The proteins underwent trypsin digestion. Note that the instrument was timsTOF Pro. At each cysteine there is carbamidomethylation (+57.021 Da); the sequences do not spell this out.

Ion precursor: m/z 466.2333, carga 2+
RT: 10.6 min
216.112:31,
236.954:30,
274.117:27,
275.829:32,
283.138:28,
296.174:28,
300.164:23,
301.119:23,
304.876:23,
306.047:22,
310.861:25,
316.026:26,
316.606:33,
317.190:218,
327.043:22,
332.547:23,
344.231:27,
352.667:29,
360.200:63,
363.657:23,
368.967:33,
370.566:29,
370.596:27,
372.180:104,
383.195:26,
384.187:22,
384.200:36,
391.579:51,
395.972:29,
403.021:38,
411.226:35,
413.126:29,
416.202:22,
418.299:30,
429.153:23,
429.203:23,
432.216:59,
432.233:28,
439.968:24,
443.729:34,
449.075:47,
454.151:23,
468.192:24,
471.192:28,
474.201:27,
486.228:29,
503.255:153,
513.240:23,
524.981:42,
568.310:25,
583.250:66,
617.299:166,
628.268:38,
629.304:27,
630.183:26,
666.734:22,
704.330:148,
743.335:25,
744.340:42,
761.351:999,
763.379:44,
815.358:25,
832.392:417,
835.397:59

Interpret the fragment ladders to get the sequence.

Precursor m/z 466.2333 at 2+ works out to 930.452 Da neutral mass.

y series from the C-terminal end, starting value H2O + H+ (19.018):
y? 317.190: +298.172 = an unresolved gap
y? 432.216: +115.026 = D
y? 503.255: +71.039 = A
y? 617.299: +114.044 = N
y? 704.330: +87.031 = S
y? 761.351: +57.021 = G
y? 832.392: +71.041 = A
The last y ion falls 99.07 short of MH+, which corresponds to V

Together the steps give VAGSNAD[gap 298.172], with each open stretch written as its mass.

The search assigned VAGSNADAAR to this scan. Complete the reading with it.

- AAR: calculated 298.175, observed 298.172
Peptide mass: 930.452 Da (calculated).

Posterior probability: 99%
Assigned peaks: 300.16 is y3-NH3, 317.19 is y3, 352.67 is y7^2, 372.18 is y8-H2O^2, 429.20 is b5, 432.22 is y4, 486.23 is y5-NH3, 503.26 is y5, 617.30 is y6, 704.33 is y7, 743.34 is y8-H2O, 744.34 is y8-NH3, 761.35 is y8, 815.36 is y9-NH3, 832.39 is y9